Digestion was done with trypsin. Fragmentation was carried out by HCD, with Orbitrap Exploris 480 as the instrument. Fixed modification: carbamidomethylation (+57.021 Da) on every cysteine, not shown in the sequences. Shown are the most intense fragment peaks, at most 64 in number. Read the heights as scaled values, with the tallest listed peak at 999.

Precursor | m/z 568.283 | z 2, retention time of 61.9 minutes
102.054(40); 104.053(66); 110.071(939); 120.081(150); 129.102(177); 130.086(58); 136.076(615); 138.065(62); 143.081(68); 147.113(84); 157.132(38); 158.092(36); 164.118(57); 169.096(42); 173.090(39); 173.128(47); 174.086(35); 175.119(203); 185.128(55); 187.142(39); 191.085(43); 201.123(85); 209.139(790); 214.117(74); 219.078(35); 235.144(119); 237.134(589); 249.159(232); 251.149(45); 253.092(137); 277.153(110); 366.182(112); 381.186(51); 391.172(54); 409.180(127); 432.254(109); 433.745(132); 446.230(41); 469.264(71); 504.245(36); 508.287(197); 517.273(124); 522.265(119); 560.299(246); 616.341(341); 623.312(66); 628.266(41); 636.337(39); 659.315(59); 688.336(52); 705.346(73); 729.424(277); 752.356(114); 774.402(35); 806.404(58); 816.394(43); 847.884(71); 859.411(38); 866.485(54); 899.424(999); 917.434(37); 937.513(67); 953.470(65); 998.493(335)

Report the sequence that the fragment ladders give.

Given a precursor m/z of 568.283 and a charge of 2+, the neutral mass equals 1134.551 Da.

Reading the y ions from the C-terminus, with water plus a proton (19.018) as the start:
y1 175.119: +156.101 = R
y? 508.287: +333.168 = a gap (residues unknown)
y? 623.312: +115.025 = D
y? 752.356: +129.044 = E
y? 899.424: +147.068 = F
y? 998.493: +99.069 = V
Whole peptide (MH+) minus the last y ion: 137.07 = H

The b-ion series, read from the N-terminus, with a start of 1.007 (one proton):
b2 237.134: +236.127 = perhaps H + V (order unknown)
b? 628.266: +391.132 = a gap (residues unknown)

Putting the steps together: HVFED{333.168}R. This is not a full sequence.

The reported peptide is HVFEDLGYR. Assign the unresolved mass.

- LGY: calculated 333.169, observed 333.168
The whole peptide comes to 1134.546 Da, against 1134.551 measured.

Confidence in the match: 99%
Labelled peaks: 102.054: imm E, 110.071: imm H, 120.081: imm F, 136.076: imm Y, 158.092: y(1)-NH3, 175.119: y(1), 209.139: a(2), 237.134: b(2), 508.287: y(4), 623.312: y(5), 628.266: b(5), 752.356: y(6), 899.424: y(7), 998.493: y(8)